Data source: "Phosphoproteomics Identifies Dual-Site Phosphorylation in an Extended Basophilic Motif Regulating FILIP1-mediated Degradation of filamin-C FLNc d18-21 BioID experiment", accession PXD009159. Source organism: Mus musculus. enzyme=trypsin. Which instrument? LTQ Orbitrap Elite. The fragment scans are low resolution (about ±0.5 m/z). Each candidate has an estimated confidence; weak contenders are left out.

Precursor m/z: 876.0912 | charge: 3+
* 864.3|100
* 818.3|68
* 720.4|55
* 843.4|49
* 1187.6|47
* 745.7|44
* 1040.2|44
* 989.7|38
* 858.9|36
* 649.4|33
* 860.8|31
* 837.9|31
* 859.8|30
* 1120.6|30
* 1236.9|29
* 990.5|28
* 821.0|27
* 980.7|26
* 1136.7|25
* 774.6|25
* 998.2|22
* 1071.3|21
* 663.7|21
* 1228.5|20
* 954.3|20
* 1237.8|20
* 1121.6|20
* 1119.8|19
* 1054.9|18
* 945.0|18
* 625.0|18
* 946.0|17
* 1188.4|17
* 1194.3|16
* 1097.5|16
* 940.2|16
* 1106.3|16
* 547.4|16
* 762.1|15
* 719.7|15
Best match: QLENSEK(+8.01)YEITYEDGVATMYVK(+8.01) (leaning)
Precursor neutral mass: 2625.252 Da
Fragment annotation:
b13(2+)	818.3
y6	720.4
b18(2+)	1040.2
b17(2+)	989.7
y5	649.4
y10	1120.6
b21(2+)	1236.9
b17-H2O(2+)	980.7
b16(2+)	954.3
y10+i	1121.6
y19-H2O(2+)	1119.8
b16-H2O(2+)	945.0